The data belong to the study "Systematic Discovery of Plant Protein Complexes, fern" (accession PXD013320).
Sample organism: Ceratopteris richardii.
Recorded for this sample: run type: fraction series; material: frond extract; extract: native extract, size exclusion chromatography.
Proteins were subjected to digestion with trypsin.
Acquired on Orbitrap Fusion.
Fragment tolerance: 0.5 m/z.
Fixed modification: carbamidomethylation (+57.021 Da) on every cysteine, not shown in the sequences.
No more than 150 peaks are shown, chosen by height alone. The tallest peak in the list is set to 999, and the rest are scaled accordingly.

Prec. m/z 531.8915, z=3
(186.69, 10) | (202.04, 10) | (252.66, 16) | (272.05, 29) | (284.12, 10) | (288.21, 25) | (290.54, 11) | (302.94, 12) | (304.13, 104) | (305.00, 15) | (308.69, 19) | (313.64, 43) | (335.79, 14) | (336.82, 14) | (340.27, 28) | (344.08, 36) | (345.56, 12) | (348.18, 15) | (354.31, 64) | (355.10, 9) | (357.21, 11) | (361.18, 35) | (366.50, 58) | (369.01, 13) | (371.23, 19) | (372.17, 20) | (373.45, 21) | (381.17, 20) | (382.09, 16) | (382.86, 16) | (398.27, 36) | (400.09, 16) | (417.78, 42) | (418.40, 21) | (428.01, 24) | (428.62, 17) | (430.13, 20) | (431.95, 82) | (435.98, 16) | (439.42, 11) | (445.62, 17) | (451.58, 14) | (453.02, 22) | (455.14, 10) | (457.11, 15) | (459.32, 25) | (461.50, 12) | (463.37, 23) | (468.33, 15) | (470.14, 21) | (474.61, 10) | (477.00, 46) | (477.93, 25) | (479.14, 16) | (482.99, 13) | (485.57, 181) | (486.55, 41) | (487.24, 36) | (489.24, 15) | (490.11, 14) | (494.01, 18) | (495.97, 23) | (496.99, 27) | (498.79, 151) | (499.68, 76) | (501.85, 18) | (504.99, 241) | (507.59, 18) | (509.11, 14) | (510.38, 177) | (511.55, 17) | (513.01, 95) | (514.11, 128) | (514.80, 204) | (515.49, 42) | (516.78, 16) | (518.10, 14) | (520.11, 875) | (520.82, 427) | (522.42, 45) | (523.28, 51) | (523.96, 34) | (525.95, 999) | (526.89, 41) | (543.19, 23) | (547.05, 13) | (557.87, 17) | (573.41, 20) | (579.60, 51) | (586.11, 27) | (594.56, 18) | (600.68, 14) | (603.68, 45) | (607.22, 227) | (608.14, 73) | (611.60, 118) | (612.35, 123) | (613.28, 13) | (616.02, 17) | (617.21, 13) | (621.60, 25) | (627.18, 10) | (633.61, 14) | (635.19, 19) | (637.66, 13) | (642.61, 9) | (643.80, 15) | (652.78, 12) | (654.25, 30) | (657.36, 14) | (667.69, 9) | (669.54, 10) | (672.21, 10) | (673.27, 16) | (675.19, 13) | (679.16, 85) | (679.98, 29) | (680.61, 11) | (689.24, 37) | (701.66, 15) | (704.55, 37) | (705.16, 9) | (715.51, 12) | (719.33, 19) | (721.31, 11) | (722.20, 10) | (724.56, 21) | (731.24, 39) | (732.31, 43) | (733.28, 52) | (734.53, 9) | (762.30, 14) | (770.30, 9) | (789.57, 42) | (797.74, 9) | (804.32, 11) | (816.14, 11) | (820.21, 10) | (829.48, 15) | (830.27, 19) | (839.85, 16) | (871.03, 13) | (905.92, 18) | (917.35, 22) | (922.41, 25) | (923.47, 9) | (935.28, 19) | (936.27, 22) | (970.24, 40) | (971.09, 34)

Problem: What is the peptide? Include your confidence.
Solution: {"QGGEYHSNNPEM[+15.9949]SK": 0.99}

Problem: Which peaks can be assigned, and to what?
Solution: 304.13 is y5++ | 418.40 is y7++ | 485.57 is b9-H2O++ or b9-NH3++ | 510.38 is y4 | 511.55 is y4 isotope | 525.95 is precursor-H2O+++ | 607.22 is y5 or b11++ | 611.60 is y10++ | 654.25 is b6-H2O | 733.28 is y13++ | 922.41 is y8 | 923.47 is y8 isotope

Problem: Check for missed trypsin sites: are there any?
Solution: Zero.

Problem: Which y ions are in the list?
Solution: y4, y5, y7, y8, y10 and y13.

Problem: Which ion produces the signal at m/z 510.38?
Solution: m/z 510.38 corresponds to y4, i.e. the last 4 residues (EMSK), charge 1+.

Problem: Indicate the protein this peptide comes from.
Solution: glutamate synthase (ferredoxin) (KP509_38G027700, A0A8T2Q2J3), residues 895 to 908.